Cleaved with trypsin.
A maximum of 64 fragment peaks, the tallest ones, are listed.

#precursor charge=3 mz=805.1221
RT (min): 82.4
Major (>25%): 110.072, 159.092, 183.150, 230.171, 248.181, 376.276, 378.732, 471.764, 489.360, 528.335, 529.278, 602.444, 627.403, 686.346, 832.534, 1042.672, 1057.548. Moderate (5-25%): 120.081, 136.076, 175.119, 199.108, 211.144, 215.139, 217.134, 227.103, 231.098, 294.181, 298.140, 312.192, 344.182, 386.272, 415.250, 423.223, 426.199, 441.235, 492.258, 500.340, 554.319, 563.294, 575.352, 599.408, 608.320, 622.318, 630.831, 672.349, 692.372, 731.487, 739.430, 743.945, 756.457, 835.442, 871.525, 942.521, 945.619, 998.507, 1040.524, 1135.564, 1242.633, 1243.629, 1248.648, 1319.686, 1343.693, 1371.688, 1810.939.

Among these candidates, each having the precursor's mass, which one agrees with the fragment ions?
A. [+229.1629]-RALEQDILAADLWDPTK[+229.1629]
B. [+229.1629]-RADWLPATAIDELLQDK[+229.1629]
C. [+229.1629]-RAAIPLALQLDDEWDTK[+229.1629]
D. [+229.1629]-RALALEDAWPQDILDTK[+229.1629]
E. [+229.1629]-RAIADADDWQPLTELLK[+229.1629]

Choose E, [+229.1629]-RAIADADDWQPLTELLK[+229.1629]. Match counts for b and y ions: 4 for A, 2 for B, 3 for C, 2 for D and 18 for E.

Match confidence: almost certain
Fragment assignments: {"376.276": "y1 +K[+229.1629]", "489.360": "y2 +L", "602.444": "y3 +L", "731.487": "y4 +E", "832.534": "y5 +T", "945.619": "y6 +L", "1042.672": "y7 +P", "386.272": "b1 +[+229.1629]-R", "756.457": "b5", "378.732": "b5++", "942.521": "b7 +AD", "471.764": "b7++", "1057.548": "b8 +D", "529.278": "b8++", "1243.629": "b9 +W", "622.318": "b9++", "1371.688": "b10 +Q", "686.346": "b10++", "739.430": "b5-NH3", "1040.524": "b8-NH3", "1343.693": "a10", "183.150": "internal PL-CO", "211.144": "internal PL", "215.139": "internal LT", "231.098": "internal TE", "294.181": "internal PLT-H2O", "312.192": "internal PLT", "344.182": "internal LTE", "441.235": "internal PLTE", "554.319": "internal PLTEL", "159.092": "imm. W", "230.171": "tag ion"}